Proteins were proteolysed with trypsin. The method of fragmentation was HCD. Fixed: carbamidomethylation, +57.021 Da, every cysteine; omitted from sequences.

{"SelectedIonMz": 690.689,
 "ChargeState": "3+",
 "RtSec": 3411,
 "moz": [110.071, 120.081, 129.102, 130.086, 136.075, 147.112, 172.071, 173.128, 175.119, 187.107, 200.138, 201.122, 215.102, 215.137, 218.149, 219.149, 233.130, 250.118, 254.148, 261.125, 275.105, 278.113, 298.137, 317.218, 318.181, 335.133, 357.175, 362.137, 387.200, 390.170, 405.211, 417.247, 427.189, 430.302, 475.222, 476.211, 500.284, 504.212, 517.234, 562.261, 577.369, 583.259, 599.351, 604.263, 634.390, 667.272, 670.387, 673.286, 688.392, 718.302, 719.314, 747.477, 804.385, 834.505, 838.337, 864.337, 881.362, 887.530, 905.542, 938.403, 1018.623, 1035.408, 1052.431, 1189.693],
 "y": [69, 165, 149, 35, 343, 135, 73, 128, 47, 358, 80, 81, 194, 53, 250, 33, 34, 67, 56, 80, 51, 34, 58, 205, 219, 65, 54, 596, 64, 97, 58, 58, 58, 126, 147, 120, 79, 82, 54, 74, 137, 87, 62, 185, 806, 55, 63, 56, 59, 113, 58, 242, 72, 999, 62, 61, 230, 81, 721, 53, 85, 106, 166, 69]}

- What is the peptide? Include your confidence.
  DVM[+15.9949]LENYGNLASLGFLVAK
Match probability: 99%

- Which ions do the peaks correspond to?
  834.505 is y8 | 634.390 is y6 | 905.542 is y9 | 362.137 is b3 | 187.107 is a2 | 136.075 is Y immonium | 218.149 is y2 | 747.477 is y7 | 881.362 is b7 | 318.181 is internal LGF | 317.218 is y3 | 215.102 is b2 | 604.263 is b5 | 1052.431 is b9 | 120.081 is F immonium | 129.102 is y1-H2O | 475.222 is b4 | 577.369 is y5 | 147.112 is y1 | 430.302 is y4 | 718.302 is b6 | 1035.408 is b9-NH3 | 390.170 is internal M[+15.9949]LE | 1018.623 is y10 | 504.212 is internal M[+15.9949]LEN | 201.122 is y2-NH3 | 887.530 is y9-H2O | 200.138 is y2-H2O | 261.125 is internal M[+15.9949]L | 172.071 is internal GN | 1189.693 is y12 | 250.118 is internal NY-CO | 335.133 is internal NYG | 864.337 is b7-NH3 | 417.247 is internal GFLV | 298.137 is b3-CH4SO | 405.211 is internal SLGF | 357.175 is internal LEN | 130.086 is y1-NH3 | 233.130 is internal M[+15.9949]L-CO | 278.113 is internal NY

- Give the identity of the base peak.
  The peak at m/z 834.505 is y8: the last 8 residues (SLGFLVAK), charge 1+.